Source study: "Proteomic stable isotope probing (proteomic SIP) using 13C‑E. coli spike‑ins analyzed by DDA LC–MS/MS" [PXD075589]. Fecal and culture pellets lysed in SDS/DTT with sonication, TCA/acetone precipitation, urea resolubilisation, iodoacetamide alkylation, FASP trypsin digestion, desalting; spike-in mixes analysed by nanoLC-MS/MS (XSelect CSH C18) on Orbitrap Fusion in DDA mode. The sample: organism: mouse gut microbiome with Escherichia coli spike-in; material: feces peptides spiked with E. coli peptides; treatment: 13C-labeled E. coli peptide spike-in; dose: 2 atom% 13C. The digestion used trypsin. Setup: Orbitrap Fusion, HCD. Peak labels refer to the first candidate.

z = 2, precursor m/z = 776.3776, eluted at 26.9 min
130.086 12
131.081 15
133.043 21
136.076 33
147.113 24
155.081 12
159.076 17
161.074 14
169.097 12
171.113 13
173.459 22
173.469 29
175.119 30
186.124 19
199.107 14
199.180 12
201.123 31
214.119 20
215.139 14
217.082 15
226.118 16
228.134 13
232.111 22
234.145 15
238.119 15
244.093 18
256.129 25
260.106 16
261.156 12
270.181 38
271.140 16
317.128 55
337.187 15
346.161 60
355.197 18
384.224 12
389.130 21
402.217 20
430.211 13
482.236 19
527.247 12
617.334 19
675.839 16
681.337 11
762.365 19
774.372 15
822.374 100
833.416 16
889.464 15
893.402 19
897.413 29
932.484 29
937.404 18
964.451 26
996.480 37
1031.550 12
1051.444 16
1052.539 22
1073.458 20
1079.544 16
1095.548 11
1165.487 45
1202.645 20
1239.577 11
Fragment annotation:
175.119	y1 +R
681.337	y5
897.413	y7 +TD
996.480	y8 +V
1095.548	y9 +V
675.839	y12^2+ +PGT
833.416	y7-CH4SO
932.484	y8-CH4SO
1031.550	y9-CH4SO
271.140	a3
136.076	imm(Y)
Interpretation: NSPGTVVTDM(+15.99)PVYR (highly likely)
Modified residues: oxidation on M10; Chemical formula: C66H106N18O23S; Intensity explained: 18%; Bond coverage: 6 of 13; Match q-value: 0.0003; Residues whose order the peaks leave open: N1-S2, P3-T5, T8-D9, M10-Y13